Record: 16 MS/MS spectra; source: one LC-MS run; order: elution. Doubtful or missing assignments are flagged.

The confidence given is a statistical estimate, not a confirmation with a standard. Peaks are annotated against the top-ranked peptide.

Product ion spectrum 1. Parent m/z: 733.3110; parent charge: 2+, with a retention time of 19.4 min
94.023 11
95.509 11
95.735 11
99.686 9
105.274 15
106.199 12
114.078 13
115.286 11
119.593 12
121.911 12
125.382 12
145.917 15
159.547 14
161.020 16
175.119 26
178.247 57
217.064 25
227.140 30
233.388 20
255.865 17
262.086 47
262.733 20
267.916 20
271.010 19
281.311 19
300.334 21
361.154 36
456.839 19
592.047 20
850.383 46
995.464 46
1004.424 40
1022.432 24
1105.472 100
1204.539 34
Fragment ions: y1 (175.119) | y8 (850.383) | y10 (1004.424) | y11 (1105.472) | y12 (1204.539) | b2 (262.086) | b3 (361.154)
First choice: M[Oxidation]NVTGD[Dehydrated]GSGC[Carbamidomethyl]NTVR (35%)

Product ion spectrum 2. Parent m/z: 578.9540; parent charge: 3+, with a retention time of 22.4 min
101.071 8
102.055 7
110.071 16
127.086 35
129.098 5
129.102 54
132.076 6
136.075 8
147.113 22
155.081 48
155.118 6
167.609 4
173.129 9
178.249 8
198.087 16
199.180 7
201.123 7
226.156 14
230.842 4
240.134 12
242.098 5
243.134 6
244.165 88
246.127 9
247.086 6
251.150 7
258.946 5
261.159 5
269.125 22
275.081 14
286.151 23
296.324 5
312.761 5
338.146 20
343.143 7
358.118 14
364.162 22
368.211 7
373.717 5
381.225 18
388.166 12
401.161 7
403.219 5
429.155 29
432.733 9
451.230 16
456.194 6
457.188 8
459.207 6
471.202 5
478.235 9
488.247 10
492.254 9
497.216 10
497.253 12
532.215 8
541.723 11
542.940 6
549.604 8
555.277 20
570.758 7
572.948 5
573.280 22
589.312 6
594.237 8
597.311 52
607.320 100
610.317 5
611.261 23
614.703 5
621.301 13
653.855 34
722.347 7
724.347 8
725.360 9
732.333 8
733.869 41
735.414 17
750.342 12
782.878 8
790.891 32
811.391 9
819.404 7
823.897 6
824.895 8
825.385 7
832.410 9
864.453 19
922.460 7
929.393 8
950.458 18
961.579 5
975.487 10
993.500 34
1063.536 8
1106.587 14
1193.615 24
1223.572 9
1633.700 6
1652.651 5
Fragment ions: y1 (147.113) | y2 (244.165) | y3 (381.225) | y5 (607.320) | y6 (735.414) | y6^2+ (368.211) | y7 (864.453) | y7^2+ (432.733) | y8 (993.500) | y8^2+ (497.253) | y9 (1106.587) | y10 (1193.615) | y10^2+ (597.311) | y11^2+ (653.855) | y12^2+ (733.869) | y13^2+ (790.891) | y14^2+ (819.404) | b2 (155.081) | b3 (269.125) | b4 (429.155) | y1-H2O (129.102) | y2-H2O (226.156) | y4-H2O (492.254) | y5-H2O (589.312) | y8-H2O (975.487) | y8-H2O^2+ (488.247) | y12-NH3^2+ (725.360) | b6-H2O (611.261) | b7-H2O (724.347) | a2 (127.086) | a4 (401.161) | prec-H2O^3+ (572.948) | prec-NH3^3+ (573.280) | internal LS-CO (173.129) | internal LS (201.123) | internal IE (243.134) | internal NC[Carbamidomethyl]-CO (247.086) | internal NC[Carbamidomethyl] (275.081) | internal PEH (364.162) | internal NC[Carbamidomethyl]L (388.166) | internal SIEE (459.207) | imm E (102.055) | imm H (110.071)
First choice: [Delta:H(2)C(2)]-AGNC[Carbamidomethyl]LSIEEKPEHPK (85%)
Modified residues: an acetaldehyde adduct on the N-terminus and carbamidomethylation on C4; Precursor error: -0.3 ppm; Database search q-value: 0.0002

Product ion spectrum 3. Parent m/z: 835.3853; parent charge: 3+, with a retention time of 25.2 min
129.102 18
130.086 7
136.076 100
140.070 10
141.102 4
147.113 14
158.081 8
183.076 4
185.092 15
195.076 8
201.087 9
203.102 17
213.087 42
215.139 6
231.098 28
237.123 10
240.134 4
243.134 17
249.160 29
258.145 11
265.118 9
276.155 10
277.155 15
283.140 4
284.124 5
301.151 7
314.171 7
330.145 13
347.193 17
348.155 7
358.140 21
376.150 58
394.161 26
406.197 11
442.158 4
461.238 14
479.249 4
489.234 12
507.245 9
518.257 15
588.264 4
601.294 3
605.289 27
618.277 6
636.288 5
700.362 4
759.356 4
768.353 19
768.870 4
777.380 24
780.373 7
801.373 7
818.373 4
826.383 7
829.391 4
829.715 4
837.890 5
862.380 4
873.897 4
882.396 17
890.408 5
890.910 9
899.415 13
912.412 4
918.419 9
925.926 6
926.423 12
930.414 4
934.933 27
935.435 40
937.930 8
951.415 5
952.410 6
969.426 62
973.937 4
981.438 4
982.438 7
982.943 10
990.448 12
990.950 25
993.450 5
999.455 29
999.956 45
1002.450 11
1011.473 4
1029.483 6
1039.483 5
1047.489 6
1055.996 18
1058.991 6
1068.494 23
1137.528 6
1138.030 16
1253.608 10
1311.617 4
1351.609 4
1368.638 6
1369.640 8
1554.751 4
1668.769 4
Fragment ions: y1 (147.113) | y2 (276.155) | y3 (347.193) | y4 (461.238) | y5 (518.257) | y6 (605.289) | y7 (768.353) | y8 (882.396) | y9 (969.426) | y10 (1068.494) | y14 (1554.751) | y15 (1668.769) | y16^2+ (899.415) | y17^2+ (934.933) | y18^2+ (999.455) | y19^2+ (1055.996) | y20^2+ (1137.528) | b2 (231.098) | b3 (394.161) | b4 (507.245) | b5 (636.288) | y1-H2O (129.102) | y1-NH3 (130.086) | y2-H2O (258.145) | y6-NH3 (588.264) | y9-H2O (951.415) | y9-NH3 (952.410) | y12-H2O (1351.609) | y14-H2O^2+ (768.870) | y15-NH3^2+ (826.383) | y16-H2O^2+ (890.408) | y16-NH3^2+ (890.910) | y17-H2O^2+ (925.926) | y17-NH3^2+ (926.423) | y18-H2O^2+ (990.448) | y18-NH3^2+ (990.950) | y19-NH3^2+ (1047.489) | b2-H2O (213.087) | b3-H2O (376.150) | b4-H2O (489.234) | b5-H2O (618.277) | b13-H2O^2+ (759.356) | a2 (203.102) | a4 (479.249) | prec-NH3^3+ (829.715) | internal EA-H2O (183.076) | internal EA (201.087) | internal LE-CO (215.139) | internal TY-CO (237.123) | internal LE (243.134) | internal YL-CO (249.160) | internal TY (265.118) | internal YL (277.155) | internal GKD (301.151) | internal LEA (314.171) | internal YLE (406.197) | imm Y (136.076) | y17^2+ isotope (935.435) | y18^2+ isotope (999.956)
First choice: ETYLEAENGKDK[Carboxymethyl]VSNYSGNAEK (50%); else ETYLEAENGK[Carboxymethyl]DKVSNYSGNAEK (20%)

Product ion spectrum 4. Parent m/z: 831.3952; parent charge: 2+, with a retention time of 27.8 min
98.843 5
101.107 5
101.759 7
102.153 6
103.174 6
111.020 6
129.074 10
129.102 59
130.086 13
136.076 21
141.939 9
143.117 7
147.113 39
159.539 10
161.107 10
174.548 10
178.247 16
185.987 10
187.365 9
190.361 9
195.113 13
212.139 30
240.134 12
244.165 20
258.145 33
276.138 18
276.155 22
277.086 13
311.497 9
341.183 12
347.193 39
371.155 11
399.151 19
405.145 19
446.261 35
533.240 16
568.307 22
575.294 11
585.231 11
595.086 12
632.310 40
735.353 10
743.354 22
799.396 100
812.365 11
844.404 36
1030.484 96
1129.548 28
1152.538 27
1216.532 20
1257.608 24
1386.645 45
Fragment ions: y1 (147.113) | y2 (276.155) | y3 (347.193) | y4 (446.261) | y7 (743.354) | y8 (844.404) | y9 (1030.484) | y10 (1129.548) | y12 (1257.608) | b2 (276.138) | b5 (533.240) | b6 (632.310) | b11 (1216.532) | b13 (1386.645) | y1-H2O (129.102) | y1-NH3 (130.086) | y2-H2O (258.145) | b2-CH4SO (212.139) | b3-CH4SO (341.183) | b6-CH4SO (568.307) | b11-CH4SO (1152.538) | a1 (101.107) | prec-CH4SO^2+ (799.396) | internal M[Oxidation]E (277.086) | internal TN[Ammonia-loss]AE (399.151) | internal M[Oxidation]EGA (405.145)
First choice: KM[Oxidation]EGAVWTN[Ammonia-loss]AEVAEK (70%)

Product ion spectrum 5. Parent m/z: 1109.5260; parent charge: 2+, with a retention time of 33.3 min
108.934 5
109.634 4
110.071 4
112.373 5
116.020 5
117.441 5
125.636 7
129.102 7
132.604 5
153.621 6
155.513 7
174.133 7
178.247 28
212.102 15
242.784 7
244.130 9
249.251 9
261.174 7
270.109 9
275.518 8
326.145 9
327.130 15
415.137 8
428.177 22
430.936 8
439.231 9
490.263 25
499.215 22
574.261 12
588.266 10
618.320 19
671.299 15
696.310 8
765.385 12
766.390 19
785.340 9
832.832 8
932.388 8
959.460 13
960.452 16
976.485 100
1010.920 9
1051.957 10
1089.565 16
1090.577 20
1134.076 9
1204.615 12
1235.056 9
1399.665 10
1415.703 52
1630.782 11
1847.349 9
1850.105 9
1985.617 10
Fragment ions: y4 (490.263) | y6 (618.320) | y7 (765.385) | y9 (976.485) | y10 (1089.565) | y11 (1204.615) | y13 (1415.703) | y15 (1630.782) | b3 (244.130) | b7 (588.266) | y1-H2O (129.102) | y9-NH3 (959.460) | b6-H2O (499.215) | b8-H2O (671.299) | b9-H2O (785.340) | internal NP (212.102) | internal NPN (326.145) | internal PNN[Deamidated] (327.130) | internal PNFGAS (574.261) | y10 isotope (1090.577)
First choice: AATEGSATNPNN[Deamidated]LPNFGASQQK (75%); else AATEGSATNPN[Deamidated]NLPNFGASQQK (15%)

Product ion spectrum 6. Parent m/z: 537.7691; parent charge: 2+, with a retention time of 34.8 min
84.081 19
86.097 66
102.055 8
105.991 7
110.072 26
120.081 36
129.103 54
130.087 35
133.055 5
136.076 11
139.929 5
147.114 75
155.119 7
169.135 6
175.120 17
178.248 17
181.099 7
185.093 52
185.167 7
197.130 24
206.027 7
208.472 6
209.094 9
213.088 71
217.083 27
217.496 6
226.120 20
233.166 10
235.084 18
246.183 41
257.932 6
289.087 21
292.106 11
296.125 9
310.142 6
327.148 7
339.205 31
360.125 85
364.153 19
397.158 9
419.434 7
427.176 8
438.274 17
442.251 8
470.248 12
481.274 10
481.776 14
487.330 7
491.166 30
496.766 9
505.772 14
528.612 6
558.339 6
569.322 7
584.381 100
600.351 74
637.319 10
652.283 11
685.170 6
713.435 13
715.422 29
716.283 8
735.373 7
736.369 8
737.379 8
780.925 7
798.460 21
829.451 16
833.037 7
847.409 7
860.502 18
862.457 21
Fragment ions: y1 (147.114) | y2 (246.183) | y4 (487.330) | y5 (584.381) | y6 (715.422) | y7 (862.457) | b2 (213.088) | b3 (360.125) | b4 (491.166) | b6 (716.283) | y1-H2O (129.103) | y1-NH3 (130.087) | y7-CH4SO (798.460) | b3-CH4SO (296.125) | b6-CH4SO (652.283) | a2 (185.093) | prec-CH4SO^2+ (505.772) | internal PQ (226.120) | internal PQL (339.205) | internal PQLV (438.274) | internal MPQL (470.248) | imm K-NH3 (84.081) | imm L/I (86.097)
First choice: [Delta:H(2)C(2)]-ADM[Oxidation]MPQLVK (90%)
Modified residues: an acetaldehyde adduct on the N-terminus and oxidation on M3; Precursor error: -1.2 ppm; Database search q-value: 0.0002

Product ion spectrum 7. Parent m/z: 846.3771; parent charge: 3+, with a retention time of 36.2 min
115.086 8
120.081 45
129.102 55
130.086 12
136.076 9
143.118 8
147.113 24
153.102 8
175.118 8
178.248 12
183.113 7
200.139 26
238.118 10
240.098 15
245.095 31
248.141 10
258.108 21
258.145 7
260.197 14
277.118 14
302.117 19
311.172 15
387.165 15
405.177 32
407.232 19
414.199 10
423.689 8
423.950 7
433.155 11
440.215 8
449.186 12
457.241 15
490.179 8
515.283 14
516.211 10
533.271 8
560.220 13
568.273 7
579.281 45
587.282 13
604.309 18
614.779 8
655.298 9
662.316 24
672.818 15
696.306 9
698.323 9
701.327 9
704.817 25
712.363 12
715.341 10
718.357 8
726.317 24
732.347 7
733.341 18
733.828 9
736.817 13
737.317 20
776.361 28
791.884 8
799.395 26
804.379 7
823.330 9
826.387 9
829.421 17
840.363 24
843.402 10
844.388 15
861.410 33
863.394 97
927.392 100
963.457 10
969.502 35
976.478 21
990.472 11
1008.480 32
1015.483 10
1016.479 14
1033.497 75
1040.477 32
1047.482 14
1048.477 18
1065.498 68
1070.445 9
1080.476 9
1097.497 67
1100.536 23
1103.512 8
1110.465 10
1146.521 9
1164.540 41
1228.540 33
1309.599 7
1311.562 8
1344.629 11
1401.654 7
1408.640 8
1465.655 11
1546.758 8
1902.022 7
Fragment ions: y1 (147.113) | y2 (260.197) | y6 (726.317) | y7 (840.363) | y8 (927.392) | y9 (1040.477) | y10 (1097.497) | y11 (1228.540) | y11^2+ (614.779) | y13^2+ (736.817) | b2 (200.139) | b4 (457.241) | b5 (604.309) | b7 (861.410) | b8 (1008.480) | b9 (1065.498) | b11 (1309.599) | b11^2+ (655.298) | y1-H2O (129.102) | y1-NH3 (130.086) | y7-NH3 (823.330) | y10-NH3 (1080.476) | y13-CH4SO^2+ (704.817) | y14-CH4SO (1465.655) | b2-NH3 (183.113) | b3-H2O (311.172) | b4-NH3 (440.215) | b5-NH3 (587.282) | b6-H2O (715.341) | b7-H2O (843.402) | b7-NH3 (844.388) | b8-H2O (990.472) | b9-H2O (1047.482) | b9-NH3 (1048.477) | internal EQ-H2O (240.098) | internal PM[Oxidation] (245.095) | internal EQ (258.108) | internal KE (258.145) | internal FE (277.118) | internal GPM[Oxidation] (302.117) | internal EQF-H2O (387.165) | internal EQF (405.177) | internal GPM[Oxidation]M (433.155) | internal FGPM[Oxidation] (449.186) | internal KEQF (533.271) | imm F (120.081) | y13^2+ isotope (737.317)
First choice: AKEQFEQFGPM[Oxidation]MGLSNMGDM[Dioxidation]IK (45%); else AKEQFEQFGPM[Oxidation]MGLSNM[Dioxidation]GDMIK (40%)

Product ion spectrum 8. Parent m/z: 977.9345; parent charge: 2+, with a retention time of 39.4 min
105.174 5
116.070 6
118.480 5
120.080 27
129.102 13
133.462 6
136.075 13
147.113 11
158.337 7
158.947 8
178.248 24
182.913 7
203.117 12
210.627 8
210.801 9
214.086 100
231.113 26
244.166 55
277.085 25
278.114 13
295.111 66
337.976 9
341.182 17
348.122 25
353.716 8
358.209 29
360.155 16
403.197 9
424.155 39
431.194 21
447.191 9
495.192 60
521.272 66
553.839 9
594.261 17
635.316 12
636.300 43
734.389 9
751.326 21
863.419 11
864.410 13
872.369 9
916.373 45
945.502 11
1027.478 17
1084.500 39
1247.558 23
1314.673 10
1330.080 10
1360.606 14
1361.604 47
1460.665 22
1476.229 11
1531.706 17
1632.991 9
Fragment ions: y1 (147.113) | y2 (244.166) | y3 (358.209) | y4 (521.272) | y5 (636.300) | y6 (751.326) | y7 (864.410) | y8 (1027.478) | y9 (1084.500) | y10 (1247.558) | y11 (1361.604) | y12 (1460.665) | y13 (1531.706) | b2 (295.111) | b3 (424.155) | b4 (495.192) | b5 (594.261) | y1-H2O (129.102) | y3-NH3 (341.182) | b2-CH4SO (231.113) | b3-CH4SO (360.155) | b4-CH4SO (431.194) | internal M[Oxidation]E (277.085) | internal NY (278.114) | internal M[Oxidation]EA (348.122) | internal M[Oxidation]EAV (447.191) | imm F (120.080) | imm Y (136.075)
First choice: FM[Oxidation]EAVNYGYIDN[Deamidated]YNPK (99%)
Modified residues: oxidation on M2 and deamidation on N12; Molecular formula: C89H123N19O29S; Precursor error: +4.6 ppm; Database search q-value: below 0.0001

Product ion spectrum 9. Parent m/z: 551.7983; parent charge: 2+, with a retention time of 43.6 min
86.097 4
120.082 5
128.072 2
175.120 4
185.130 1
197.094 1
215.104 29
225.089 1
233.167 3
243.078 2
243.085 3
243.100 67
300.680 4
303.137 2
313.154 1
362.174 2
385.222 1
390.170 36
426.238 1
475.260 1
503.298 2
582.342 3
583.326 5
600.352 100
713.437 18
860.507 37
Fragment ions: y1 (175.120) | y4 (503.298) | y5 (600.352) | y5^2+ (300.680) | y6 (713.437) | y7 (860.507) | b2 (243.100) | b3 (390.170) | y3-NH3 (385.222) | y5-H2O (582.342) | y5-NH3 (583.326) | b2-H2O (225.089) | a2 (215.104) | a3 (362.174) | internal PTN (313.154) | internal IPTN (426.238) | imm L/I (86.097) | imm F (120.082)
First choice: [Delta:H(2)C(2)]-SEFIPTNLR (85%)
Modified residues: an acetaldehyde adduct on the N-terminus; Precursor error: +0.2 ppm; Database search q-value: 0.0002

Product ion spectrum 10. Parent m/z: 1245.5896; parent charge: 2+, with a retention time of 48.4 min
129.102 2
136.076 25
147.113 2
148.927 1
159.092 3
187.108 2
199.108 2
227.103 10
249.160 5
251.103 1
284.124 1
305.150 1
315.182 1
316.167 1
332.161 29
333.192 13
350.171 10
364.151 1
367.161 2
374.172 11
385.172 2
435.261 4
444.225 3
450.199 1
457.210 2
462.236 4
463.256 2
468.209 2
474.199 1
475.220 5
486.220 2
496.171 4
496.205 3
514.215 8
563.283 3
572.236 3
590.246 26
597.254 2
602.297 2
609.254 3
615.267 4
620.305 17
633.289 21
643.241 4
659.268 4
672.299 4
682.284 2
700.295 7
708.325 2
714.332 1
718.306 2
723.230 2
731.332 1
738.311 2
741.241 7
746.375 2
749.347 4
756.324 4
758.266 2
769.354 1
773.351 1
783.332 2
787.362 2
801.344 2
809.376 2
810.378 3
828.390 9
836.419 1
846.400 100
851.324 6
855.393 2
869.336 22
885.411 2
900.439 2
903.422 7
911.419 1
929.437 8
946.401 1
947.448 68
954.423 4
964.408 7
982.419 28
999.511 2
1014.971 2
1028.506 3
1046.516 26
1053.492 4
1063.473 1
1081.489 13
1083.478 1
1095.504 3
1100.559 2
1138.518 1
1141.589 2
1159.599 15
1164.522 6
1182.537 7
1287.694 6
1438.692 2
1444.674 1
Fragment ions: y1 (147.113) | y2 (333.192) | y3 (462.236) | y4 (563.283) | y5 (620.305) | y6 (749.347) | y7 (846.400) | y8 (947.448) | y9 (1046.516) | y10 (1159.599) | y11 (1287.694) | y12 (1438.692) | b2 (187.108) | b3 (350.171) | b4 (463.256) | b7 (836.419) | b12 (1444.674) | b18^2+ (1014.971) | y1-H2O (129.102) | y2-H2O (315.182) | y2-NH3 (316.167) | y3-H2O (444.225) | y5-H2O (602.297) | y6-H2O (731.332) | y7-H2O (828.390) | y8-H2O (929.437) | y9-H2O (1028.506) | y10-H2O (1141.589) | b3-H2O (332.161) | a4 (435.261) | internal TP (199.108) | internal PE (227.103) | internal SY (251.103) | internal PEG (284.124) | internal FTD (364.151) | internal PEF (374.172) | internal TPEG (385.172) | internal GTEW (474.199) | internal PEFT (475.220) | internal TDC[Trioxidation]K (496.171) | internal PEGTE (514.215) | internal PEFTD (590.246) | internal PEGTEW (700.295) | internal PEFTDC[Trioxidation] (741.241) | imm Y (136.076) | imm W (159.092)
First choice: VSYIPEFTDC[Trioxidation]KIVTPEGTEWK (85%)
Modified residues: trioxidation on C10; Molecular formula: C112H168N24O38S; Precursor error: -1.0 ppm; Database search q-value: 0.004; Organism: Prevotella intermedia

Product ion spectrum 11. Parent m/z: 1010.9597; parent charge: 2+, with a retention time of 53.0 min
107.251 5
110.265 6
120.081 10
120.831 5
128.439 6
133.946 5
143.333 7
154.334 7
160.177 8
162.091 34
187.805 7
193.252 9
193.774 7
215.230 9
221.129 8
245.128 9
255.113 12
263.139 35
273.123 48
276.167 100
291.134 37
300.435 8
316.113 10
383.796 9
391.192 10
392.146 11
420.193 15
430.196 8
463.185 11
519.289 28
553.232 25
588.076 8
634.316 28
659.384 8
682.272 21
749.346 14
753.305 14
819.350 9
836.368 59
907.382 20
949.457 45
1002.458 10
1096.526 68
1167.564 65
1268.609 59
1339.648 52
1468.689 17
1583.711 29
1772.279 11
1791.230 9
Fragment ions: y2 (276.167) | y3 (391.192) | y4 (519.289) | y5 (634.316) | y6 (749.346) | y7 (836.368) | y8 (949.457) | y9 (1096.526) | y10 (1167.564) | y11 (1268.609) | y12 (1339.648) | y13 (1468.689) | y14 (1583.711) | b2 (291.134) | b4 (553.232) | b5 (682.272) | b6 (753.305) | y7-NH3 (819.350) | b2-H2O (273.123) | b3-H2O (420.193) | b8-H2O (907.382) | a1 (162.091) | a2 (263.139) | prec-NH3^2+ (1002.458) | internal DEA (316.113) | internal FDE (392.146) | internal FDEA (463.185) | imm F (120.081)
First choice: [Acetyl]-FTFDEATAFISDDKDTR (85%)
Modified residues: acetylation on the N-terminus; Molecular formula: C89H129N21O33; Precursor error: -0.7 ppm; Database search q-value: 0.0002

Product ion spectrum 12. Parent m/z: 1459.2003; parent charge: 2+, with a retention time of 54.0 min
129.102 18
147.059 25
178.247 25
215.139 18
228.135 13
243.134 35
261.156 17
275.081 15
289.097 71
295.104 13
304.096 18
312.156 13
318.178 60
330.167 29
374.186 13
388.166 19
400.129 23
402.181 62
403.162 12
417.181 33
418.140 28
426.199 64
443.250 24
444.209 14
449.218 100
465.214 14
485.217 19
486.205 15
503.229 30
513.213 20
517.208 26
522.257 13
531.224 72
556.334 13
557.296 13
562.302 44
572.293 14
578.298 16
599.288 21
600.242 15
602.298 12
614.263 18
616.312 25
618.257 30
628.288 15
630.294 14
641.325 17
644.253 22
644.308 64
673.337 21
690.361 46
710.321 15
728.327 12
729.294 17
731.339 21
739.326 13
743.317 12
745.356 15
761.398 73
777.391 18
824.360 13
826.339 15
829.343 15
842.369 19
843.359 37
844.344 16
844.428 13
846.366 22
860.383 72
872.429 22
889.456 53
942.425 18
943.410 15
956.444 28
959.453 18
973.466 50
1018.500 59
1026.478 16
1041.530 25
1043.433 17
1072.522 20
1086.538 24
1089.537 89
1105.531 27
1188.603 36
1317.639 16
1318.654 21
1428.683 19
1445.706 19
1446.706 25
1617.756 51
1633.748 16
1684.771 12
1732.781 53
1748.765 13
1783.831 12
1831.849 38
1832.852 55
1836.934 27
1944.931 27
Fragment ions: none
First choice: unidentified

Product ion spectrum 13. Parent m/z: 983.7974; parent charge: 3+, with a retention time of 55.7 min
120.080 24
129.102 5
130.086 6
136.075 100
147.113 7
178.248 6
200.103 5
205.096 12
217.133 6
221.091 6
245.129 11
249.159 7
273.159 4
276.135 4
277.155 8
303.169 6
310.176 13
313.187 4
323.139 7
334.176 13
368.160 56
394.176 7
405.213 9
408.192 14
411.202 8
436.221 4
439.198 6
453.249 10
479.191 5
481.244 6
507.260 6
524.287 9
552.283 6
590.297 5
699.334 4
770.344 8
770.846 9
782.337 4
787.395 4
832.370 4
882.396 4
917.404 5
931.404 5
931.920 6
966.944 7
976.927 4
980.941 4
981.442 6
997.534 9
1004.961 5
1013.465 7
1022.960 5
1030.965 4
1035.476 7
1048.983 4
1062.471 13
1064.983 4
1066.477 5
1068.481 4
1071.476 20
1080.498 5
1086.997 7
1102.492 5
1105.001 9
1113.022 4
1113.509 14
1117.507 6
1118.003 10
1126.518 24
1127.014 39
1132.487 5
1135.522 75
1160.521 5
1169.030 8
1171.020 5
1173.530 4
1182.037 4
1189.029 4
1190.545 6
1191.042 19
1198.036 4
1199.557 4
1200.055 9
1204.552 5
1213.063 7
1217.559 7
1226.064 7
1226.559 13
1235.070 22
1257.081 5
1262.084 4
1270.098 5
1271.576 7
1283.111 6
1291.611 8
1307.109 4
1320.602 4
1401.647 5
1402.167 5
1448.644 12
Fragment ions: y1 (147.113) | y2 (310.176) | y7 (787.395) | y9 (997.534) | y14^2+ (782.337) | y16^2+ (882.396) | y18^2+ (1013.465) | y19^2+ (1086.997) | y20^2+ (1135.522) | y21^2+ (1199.557) | y22^2+ (1235.070) | y23^2+ (1291.611) | y25^2+ (1401.647) | b2 (205.096) | b3 (368.160) | b4 (481.244) | b5 (552.283) | y1-H2O (129.102) | y1-NH3 (130.086) | y20-H2O^2+ (1126.518) | y20-NH3^2+ (1127.014) | y21-H2O^2+ (1190.545) | y21-NH3^2+ (1191.042) | y22-H2O^2+ (1226.064) | y22-NH3^2+ (1226.559) | a4 (453.249) | a5 (524.287) | internal AQ (200.103) | internal PF-CO (217.133) | internal GY (221.091) | internal PF (245.129) | internal YL-CO (249.159) | internal YL (277.155) | internal LAQ (313.187) | internal GYL (334.176) | internal GYLA (405.213) | internal PFY (408.192) | internal PFYV (507.260) | imm F (120.080) | imm Y (136.075) | y21^2+ isotope (1200.055)
First choice: FGYLAQPFYVTVDNQGNPLSGSFVYK and a calcium ion in place of two protons (+37.947 Da), position not fixed by the fragments (90%)

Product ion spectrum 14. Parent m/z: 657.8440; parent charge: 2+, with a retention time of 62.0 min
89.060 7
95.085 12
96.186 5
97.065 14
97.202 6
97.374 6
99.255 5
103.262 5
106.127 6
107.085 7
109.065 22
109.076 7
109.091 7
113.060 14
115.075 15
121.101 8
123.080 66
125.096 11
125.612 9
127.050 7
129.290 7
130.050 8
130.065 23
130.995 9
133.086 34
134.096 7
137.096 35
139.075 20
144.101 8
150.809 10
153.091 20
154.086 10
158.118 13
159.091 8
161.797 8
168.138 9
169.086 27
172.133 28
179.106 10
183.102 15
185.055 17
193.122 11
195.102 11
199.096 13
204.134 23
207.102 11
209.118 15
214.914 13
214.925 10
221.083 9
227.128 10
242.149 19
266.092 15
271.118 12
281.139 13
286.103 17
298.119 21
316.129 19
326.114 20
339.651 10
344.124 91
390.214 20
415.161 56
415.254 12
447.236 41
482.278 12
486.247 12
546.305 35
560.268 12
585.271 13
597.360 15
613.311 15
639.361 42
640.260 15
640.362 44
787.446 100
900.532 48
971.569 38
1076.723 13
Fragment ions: y2 (204.134) | y3 (390.214) | y4 (447.236) | y5 (546.305) | y8 (787.446) | y9 (900.532) | y10 (971.569) | b2 (344.124) | b3 (415.161) | b5 (585.271) | b2-H2O (326.114) | a1 (130.050) | a2 (316.129) | internal AIG (242.149) | imm W (159.091)
First choice: [Acetyl]-DWAIGAIVGWGK (80%)

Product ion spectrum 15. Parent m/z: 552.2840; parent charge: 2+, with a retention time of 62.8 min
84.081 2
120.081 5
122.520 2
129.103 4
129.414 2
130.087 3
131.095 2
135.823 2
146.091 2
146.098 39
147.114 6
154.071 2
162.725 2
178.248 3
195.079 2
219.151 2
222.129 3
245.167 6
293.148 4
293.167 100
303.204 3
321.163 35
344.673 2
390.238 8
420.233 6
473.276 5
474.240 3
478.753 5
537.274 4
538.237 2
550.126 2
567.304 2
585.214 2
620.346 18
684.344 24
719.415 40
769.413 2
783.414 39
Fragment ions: y1 (147.114) | y3 (303.204) | y4 (390.238) | y5 (537.274) | y6 (684.344) | y7 (783.414) | b2 (321.163) | b3 (420.233) | b4 (567.304) | y1-H2O (129.103) | y1-NH3 (130.087) | y5-CH4SO (473.276) | y6-CH4SO (620.346) | y7-CH4SO (719.415) | a1 (146.098) | a2 (293.167) | imm K-NH3 (84.081) | imm F (120.081)
First choice: [Delta:H(2)C(2)]-FFVFM[Oxidation]SGVK (65%)

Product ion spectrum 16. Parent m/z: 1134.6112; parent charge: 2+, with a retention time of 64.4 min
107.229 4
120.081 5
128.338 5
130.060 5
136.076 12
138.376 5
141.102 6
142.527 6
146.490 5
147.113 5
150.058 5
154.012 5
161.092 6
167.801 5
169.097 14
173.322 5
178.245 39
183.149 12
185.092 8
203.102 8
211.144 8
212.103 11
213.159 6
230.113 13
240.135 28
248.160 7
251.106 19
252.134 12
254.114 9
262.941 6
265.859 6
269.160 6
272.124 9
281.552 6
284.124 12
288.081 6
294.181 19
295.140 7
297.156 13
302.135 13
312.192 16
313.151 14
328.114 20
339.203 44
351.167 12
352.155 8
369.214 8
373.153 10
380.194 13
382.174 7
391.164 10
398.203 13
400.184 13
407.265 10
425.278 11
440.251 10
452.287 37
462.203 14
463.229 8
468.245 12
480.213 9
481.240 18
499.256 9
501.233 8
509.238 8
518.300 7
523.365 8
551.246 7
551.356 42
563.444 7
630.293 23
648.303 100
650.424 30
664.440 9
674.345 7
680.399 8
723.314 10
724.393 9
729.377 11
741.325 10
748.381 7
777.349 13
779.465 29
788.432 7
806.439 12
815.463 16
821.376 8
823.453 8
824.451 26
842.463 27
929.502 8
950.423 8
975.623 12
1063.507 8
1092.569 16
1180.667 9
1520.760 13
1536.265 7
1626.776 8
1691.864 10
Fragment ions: y1 (150.058) | y2 (251.106) | y3 (352.155) | y5 (480.213) | y6 (551.246) | y7 (648.303) | y8 (777.349) | b7 (729.377) | b8 (842.463) | b11 (1180.667) | y4-H2O (391.164) | y5-H2O (462.203) | y7-H2O (630.293) | b3-H2O (272.124) | b4-H2O (400.184) | b8-H2O (824.451) | a2 (161.092) | internal AGT-H2O (212.103) | internal AGT (230.113) | internal PAA (240.135) | internal PLT-H2O (294.181) | internal PAAG (297.156) | internal PLT (312.192) | internal QPL (339.203) | internal PAAGT (398.203) | internal PLTL (425.278) | internal TQPL (440.251) | internal LPLQ (452.287) | internal PLQLV (551.356) | internal PLQLVV (650.424)
First choice: STTQPLTLPLQLVVEPAAGTTM (90%)
Modified residues: none; Molecular formula: C100H170N24O33S; Precursor error: -0.2 ppm; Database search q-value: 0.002; Peptide ends: one end was not made by the enzyme

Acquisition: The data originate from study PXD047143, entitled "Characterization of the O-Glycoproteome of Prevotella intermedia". Taxonomy: Prevotella intermedia ATCC 25611 = DSM 20706. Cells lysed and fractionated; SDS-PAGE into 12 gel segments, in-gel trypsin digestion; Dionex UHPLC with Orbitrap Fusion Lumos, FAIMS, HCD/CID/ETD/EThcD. Experimental condition: strain: ATCC 25611. The peptides result from digestion with trypsin. Instrument = Orbitrap Fusion Lumos.